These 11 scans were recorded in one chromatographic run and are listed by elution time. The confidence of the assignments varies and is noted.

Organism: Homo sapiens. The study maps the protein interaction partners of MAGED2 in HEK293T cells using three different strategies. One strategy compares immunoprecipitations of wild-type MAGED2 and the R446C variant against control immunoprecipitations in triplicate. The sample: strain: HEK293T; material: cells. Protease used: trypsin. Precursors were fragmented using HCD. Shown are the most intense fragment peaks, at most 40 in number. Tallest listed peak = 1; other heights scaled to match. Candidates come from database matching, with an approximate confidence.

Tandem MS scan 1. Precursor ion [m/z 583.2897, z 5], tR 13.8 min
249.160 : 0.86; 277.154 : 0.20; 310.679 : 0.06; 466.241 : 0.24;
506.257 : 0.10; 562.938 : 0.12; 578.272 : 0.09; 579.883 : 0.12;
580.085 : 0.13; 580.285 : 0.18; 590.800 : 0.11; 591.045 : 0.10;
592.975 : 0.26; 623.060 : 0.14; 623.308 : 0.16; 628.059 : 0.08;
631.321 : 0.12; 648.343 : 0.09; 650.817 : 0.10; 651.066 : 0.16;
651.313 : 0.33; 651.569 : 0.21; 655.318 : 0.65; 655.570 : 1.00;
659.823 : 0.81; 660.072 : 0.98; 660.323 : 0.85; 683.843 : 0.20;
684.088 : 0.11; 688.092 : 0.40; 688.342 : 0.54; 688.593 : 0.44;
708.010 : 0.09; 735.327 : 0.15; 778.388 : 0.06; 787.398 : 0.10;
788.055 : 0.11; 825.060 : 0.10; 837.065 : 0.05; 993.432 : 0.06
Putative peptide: YLEEQKTEN(+0.98)GKDKEQKQTNTDKEK (40%); or none of these (60%)
Fragment matches:
249.160 → a2
277.154 → b2
579.883 → precursor-NH3(5+)
580.085 → precursor-NH3(5+) iso1
580.285 → precursor-NH3(5+) iso2
592.975 → y15(3+)
631.321 → y16(3+)
708.010 → y18(3+)
787.398 → y13-H2O(2+)
837.065 → b21(3+)

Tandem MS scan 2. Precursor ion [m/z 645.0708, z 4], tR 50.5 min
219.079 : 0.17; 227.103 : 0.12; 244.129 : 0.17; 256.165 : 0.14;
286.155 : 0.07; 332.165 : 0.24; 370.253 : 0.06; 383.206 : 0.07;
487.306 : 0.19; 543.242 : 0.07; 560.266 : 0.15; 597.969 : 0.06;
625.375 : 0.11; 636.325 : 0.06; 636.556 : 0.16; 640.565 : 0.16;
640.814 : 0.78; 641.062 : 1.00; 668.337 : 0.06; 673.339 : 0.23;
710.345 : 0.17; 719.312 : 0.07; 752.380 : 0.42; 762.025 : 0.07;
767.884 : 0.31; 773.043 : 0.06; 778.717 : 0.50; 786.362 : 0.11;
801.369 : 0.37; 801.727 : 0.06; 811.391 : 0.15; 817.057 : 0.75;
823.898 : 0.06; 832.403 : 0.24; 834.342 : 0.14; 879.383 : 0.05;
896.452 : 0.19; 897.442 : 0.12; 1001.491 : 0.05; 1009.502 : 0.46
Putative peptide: KN(+0.98)STQPEKESNLDRLNEQGNFK (85%); or none of these (15%)
PTMs: deamidation on N2
Chemical formula: C107H173N33O41
Residues whose order the peaks leave open: S3-Q5, P6-E7, S10-N20, F21-K22
Fragment matches:
227.103 → b2-NH3
244.129 → b2
543.242 → b5-NH3
560.266 → b5
597.969 → y15(3+)
640.565 → precursor-H2O(4+)
640.814 → precursor-NH3(4+)
641.062 → precursor-NH3(4+) iso1
673.339 → y17(3+)
762.025 → b20(3+)
767.884 → y13(2+)
778.717 → y20(3+)
786.362 → b7
817.057 → y21(3+)
823.898 → y14-NH3(2+)
832.403 → y14(2+)
896.452 → y15(2+)
1009.502 → y17(2+)

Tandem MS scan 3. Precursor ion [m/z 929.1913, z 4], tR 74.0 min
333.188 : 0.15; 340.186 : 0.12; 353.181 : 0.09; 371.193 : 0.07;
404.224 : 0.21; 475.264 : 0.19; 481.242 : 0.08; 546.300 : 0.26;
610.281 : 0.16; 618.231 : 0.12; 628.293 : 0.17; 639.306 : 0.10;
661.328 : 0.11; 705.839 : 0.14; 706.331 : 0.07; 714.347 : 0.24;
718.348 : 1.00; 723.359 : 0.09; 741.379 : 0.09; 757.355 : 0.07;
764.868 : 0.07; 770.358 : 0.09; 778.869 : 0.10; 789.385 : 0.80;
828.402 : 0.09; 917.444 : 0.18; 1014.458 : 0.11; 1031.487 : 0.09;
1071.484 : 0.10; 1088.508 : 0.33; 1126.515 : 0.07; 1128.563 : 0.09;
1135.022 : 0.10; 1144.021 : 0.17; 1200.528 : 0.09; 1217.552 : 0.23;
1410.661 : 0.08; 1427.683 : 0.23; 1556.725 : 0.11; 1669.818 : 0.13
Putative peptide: EIQQELSSGRNEGQLN(+0.98)GETNTPIEGNQAGDAAASAR (85%); or EIQQELSSGRNEGQLNGETN(+0.98)TPIEGNQAGDAAASAR (10%)
Same sequence; the site is what is uncertain.
PTMs: deamidation on N16
Chemical formula: C148H241N49O63
Residues whose order the peaks leave open: E1-Q3, Q4-E5, S8-R10, N11-Q14, N16-N20, P22-I23, S34-R36
Fragment matches under the best match:
333.188 → y3
340.186 → int PIE
353.181 → b3-H2O
371.193 → b3
404.224 → y4
475.264 → y5
481.242 → b4-H2O
546.300 → y6
610.281 → b5-H2O
628.293 → b5
639.306 → int PIEGNQ
661.328 → y7
705.839 → b13-H2O(2+)
706.331 → b13-NH3(2+)
714.347 → y15(2+)
718.348 → y8
741.379 → b6
764.868 → y16(2+)
770.358 → b14-NH3(2+)
778.869 → b14(2+)
789.385 → y9
828.402 → b7
917.444 → y10
1014.458 → y11-NH3
1031.487 → y11
1071.484 → y12-NH3
1088.508 → y12
1128.563 → b10
1135.022 → b21-H2O(2+)
1144.021 → b21(2+)
1200.528 → y13-NH3
1217.552 → y13
1410.661 → b13-H2O
1427.683 → y15
1556.725 → b14
1669.818 → b15

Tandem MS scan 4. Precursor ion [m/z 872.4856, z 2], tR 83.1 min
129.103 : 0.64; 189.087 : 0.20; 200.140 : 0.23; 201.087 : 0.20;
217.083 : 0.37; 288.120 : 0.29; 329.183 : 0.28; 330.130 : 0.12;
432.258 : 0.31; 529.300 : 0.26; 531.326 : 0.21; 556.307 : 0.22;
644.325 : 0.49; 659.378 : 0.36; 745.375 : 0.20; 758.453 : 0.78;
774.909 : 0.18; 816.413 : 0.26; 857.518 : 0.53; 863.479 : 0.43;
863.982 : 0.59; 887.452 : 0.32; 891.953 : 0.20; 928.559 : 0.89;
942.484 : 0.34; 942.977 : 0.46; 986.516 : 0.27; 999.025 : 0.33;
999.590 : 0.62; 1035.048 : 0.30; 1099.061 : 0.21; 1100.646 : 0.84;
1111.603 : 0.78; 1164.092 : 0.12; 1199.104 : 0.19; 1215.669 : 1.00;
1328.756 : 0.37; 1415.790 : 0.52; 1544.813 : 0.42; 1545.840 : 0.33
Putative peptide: AKESLDTAAVVQVGISR (99%)
PTMs: none
Chemical formula: C74H130N22O26
Residues whose order the peaks leave open: A1-K2, G14-R17
Fragment matches:
189.087 → int ES-CO
200.140 → b2
217.083 → int ES
288.120 → int DTA
329.183 → b3
432.258 → y4
529.300 → b5
531.326 → y5
644.325 → b6
659.378 → y6
745.375 → b7
758.453 → y7
816.413 → b8
857.518 → y8
863.479 → precursor-H2O(2+)
863.982 → precursor-NH3(2+)
887.452 → b9
928.559 → y9
986.516 → b10
999.590 → y10
1100.646 → y11
1215.669 → y12
1328.756 → y13
1415.790 → y14

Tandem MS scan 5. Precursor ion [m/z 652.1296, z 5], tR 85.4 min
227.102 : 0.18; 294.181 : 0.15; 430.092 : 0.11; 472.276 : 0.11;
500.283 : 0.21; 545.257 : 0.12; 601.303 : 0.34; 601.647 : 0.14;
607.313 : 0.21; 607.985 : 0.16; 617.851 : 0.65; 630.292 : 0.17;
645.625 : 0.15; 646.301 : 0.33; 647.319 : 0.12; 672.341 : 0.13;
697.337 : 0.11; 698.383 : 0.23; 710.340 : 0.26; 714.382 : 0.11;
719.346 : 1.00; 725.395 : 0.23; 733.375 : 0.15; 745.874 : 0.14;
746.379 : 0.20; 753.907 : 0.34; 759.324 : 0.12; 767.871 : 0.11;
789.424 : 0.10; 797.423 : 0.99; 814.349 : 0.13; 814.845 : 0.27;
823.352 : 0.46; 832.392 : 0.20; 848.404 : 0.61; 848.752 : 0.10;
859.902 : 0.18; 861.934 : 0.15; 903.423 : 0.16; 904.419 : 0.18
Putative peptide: SEKEATPVVHETEPESGSQPRPAVLSGYFK (90%)
PTMs: none
Chemical formula: C143H222N38O49
Residues whose order the peaks leave open: S1-A5, P7-E13, S18-Q19, P20-V24, S26-Y28, F29-K30
Fragment matches:
227.102 → int EP
294.181 → y2
545.257 → b5
601.303 → y5
607.313 → y17(3+)
617.851 → y11(2+)
646.301 → b6
710.340 → b13-H2O(2+)
714.382 → y6
719.346 → b13(2+)
725.395 → y13(2+)
753.907 → y14(2+)
767.871 → b14(2+)
797.423 → y15(2+)
832.392 → b15(2+)
904.419 → b17(2+)

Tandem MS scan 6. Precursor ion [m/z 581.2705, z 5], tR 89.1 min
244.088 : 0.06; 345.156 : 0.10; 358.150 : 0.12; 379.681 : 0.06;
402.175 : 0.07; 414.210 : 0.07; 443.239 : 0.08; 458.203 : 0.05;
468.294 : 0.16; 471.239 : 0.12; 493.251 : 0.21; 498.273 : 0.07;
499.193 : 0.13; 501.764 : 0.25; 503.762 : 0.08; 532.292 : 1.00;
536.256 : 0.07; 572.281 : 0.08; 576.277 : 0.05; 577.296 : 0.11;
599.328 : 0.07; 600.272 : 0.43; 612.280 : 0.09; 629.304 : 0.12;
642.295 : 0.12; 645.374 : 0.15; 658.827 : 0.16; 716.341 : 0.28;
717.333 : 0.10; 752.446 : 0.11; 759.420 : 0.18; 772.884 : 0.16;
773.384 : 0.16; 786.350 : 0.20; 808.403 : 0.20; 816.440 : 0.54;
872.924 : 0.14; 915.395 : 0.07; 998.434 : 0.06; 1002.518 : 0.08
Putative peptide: GRAEGEWEDQEALDYFSDKESGKQK (99%)
PTMs: none
Chemical formula: C124H184N34O47
Residues whose order the peaks leave open: G1-E4, G5-E6, D9-Q10, S17-K25
Fragment matches:
414.210 → b4
458.203 → b8(2+)
503.762 → y9(2+)
572.281 → a6
577.296 → y10(2+)
600.272 → b6
658.827 → y11(2+)
716.341 → y12(2+)
772.884 → y13(2+)
773.384 → y13(2+) iso1
786.350 → b7
808.403 → y14(2+)
872.924 → y15(2+)
915.395 → b8

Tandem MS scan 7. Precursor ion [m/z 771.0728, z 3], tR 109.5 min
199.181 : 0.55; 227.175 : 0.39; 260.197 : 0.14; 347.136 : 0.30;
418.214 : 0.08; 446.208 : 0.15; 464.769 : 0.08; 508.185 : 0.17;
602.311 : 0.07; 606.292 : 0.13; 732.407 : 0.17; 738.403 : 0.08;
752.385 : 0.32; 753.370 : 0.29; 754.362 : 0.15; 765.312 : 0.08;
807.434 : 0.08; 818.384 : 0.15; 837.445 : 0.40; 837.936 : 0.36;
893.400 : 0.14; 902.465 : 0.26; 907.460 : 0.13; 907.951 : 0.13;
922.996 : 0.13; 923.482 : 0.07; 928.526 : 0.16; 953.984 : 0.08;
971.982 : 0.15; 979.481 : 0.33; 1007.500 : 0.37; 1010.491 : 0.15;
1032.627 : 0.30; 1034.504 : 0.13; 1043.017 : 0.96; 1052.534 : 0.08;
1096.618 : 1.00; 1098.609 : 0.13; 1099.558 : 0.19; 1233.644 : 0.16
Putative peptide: ILAAETDRLSYVGN(+0.98)NFGTGALK (85%); or ILAAETDRLSYVGNN(+0.98)FGTGALK (5%)
Same sequence; the site is what is uncertain.
PTMs: deamidation on N14
Chemical formula: C102H163N27O34
Residues whose order the peaks leave open: T6-Y11, G13-N14, N15-A20, L21-K22
Fragment matches under the best match:
199.181 → a2
227.175 → b2
260.197 → y2
807.434 → y8
907.460 → y17(2+)
971.982 → y18(2+)
979.481 → y10
1007.500 → y19(2+)
1034.504 → y20-NH3(2+)
1043.017 → y20(2+)
1099.558 → y21(2+)
1233.644 → b11

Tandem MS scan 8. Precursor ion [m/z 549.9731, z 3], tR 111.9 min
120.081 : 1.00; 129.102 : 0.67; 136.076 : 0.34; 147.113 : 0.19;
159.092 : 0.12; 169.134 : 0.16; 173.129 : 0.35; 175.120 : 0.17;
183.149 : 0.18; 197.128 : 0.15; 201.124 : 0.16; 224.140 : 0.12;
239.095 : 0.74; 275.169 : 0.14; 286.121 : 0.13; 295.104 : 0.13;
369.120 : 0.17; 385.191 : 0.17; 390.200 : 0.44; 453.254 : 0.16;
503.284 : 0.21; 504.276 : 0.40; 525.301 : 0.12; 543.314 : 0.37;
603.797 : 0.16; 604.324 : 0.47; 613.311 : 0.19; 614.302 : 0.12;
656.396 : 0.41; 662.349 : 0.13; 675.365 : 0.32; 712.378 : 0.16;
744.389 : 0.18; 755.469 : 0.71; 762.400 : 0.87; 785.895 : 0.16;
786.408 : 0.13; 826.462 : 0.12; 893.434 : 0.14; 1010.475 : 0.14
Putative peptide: SDLKVIVMSATLDAGK (99%)
PTMs: none
Chemical formula: C71H126N18O24S
Residues whose order the peaks leave open: S1-V5, A14-G15
Fragment matches:
129.102 → y1-H2O
147.113 → y1
275.169 → y3
390.200 → y4
503.284 → y5
525.301 → b5-H2O
543.314 → b5
604.324 → y6
656.396 → b6
675.365 → y7
744.389 → y8-H2O
755.469 → b7
762.400 → y8
893.434 → y9

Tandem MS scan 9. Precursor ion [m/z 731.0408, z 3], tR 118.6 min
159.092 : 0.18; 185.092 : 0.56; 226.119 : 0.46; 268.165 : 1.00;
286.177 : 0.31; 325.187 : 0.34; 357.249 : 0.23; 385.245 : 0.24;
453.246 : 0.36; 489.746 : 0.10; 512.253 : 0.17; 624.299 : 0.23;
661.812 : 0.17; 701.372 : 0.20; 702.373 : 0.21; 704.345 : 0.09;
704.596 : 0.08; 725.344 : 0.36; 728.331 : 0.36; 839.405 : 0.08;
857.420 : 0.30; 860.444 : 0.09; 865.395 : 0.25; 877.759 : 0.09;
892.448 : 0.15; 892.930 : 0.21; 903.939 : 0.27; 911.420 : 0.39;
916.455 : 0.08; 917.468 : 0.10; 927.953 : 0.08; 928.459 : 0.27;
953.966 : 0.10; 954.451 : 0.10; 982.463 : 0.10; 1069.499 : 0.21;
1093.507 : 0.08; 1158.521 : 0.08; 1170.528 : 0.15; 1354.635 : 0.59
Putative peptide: ATLVPQVQPSTSAWTTNFDK (90%)
PTMs: none
Chemical formula: C98H151N25O32
Residues whose order the peaks leave open: A1-L3, P5-Q8, P9-S10, T16-K20
Fragment matches:
159.092 → Imm-W
185.092 → int PS
226.119 → int PQ
268.165 → b3-H2O
286.177 → b3
325.187 → int VPQ
357.249 → a4
385.245 → b4
453.246 → int PQVQ
624.299 → y5
725.344 → y6
903.939 → y16(2+)
911.420 → y7
982.463 → y8
1069.499 → y9
1170.528 → y10
1354.635 → y12

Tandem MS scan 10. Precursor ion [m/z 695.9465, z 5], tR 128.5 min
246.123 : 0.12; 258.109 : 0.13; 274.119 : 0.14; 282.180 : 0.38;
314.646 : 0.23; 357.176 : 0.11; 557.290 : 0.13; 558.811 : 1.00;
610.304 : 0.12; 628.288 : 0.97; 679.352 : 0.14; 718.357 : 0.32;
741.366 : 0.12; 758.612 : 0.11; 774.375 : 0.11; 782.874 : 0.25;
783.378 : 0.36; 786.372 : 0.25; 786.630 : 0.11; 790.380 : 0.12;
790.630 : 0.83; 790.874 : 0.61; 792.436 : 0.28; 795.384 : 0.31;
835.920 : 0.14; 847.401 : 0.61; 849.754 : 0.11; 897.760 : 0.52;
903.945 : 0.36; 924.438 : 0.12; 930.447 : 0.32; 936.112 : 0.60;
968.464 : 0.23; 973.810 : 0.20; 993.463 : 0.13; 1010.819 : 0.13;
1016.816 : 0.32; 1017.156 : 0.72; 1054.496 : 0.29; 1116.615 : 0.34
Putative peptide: VTVQELDGSFNHTLQIEENSLKHDIPC(+57.02)HSK (90%)
PTMs: carbamidomethylation on C27
Chemical formula: C149H235N43O51S
Residues whose order the peaks leave open: V1-Q4, G8-S9, F10-Q15, N19-K22, H23-D24, P26-K30
Fragment matches:
258.109 → int QE
282.180 → b3-H2O
314.646 → y5(2+)
357.176 → int VQE
557.290 → b5
628.288 → y5
718.357 → y12(2+)
741.366 → y6
774.375 → y13-NH3(2+)
782.874 → y13(2+)
783.378 → y13(2+) iso1
847.401 → y14(2+)
849.754 → y21(3+)
897.760 → y23(3+)
903.945 → y15(2+)
936.112 → y24(3+)
973.810 → y25(3+)
993.463 → y8
1016.816 → y26(3+)
1017.156 → y26(3+) iso1

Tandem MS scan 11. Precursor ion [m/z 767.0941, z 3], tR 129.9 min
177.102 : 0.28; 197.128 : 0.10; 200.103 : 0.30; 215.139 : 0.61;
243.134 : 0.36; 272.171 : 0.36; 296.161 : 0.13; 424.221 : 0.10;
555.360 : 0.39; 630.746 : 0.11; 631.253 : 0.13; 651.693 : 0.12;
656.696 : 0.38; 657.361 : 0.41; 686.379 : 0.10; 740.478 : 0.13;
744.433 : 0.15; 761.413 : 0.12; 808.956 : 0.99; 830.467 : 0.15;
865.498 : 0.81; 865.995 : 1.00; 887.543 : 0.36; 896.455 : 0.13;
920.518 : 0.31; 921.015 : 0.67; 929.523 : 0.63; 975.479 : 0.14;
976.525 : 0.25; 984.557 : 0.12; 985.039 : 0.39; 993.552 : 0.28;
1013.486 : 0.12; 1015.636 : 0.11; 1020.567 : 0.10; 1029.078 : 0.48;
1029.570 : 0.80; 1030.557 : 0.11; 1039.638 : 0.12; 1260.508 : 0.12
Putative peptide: ELAQQIEEETIKFGKPLGIR (99%)
PTMs: none
Chemical formula: C103H171N27O32
Residues whose order the peaks leave open: E1-L2, E8-I11, G14-K15, P16-R20
Fragment matches:
200.103 → int AQ
215.139 → a2
243.134 → b2
296.161 → b3-H2O
424.221 → b4-H2O
555.360 → y5
740.478 → y7
744.433 → y13(2+)
761.413 → precursor-NH3(3+)
808.956 → y14(2+)
865.498 → y15(2+)
865.995 → y15(2+) iso1
887.543 → y8
920.518 → y16-H2O(2+)
921.015 → y16-NH3(2+)
929.523 → y16(2+)
984.557 → y17-H2O(2+)
985.039 → y17-NH3(2+)
993.552 → y17(2+)
1015.636 → y9
1020.567 → y18-NH3(2+)
1029.078 → y18(2+)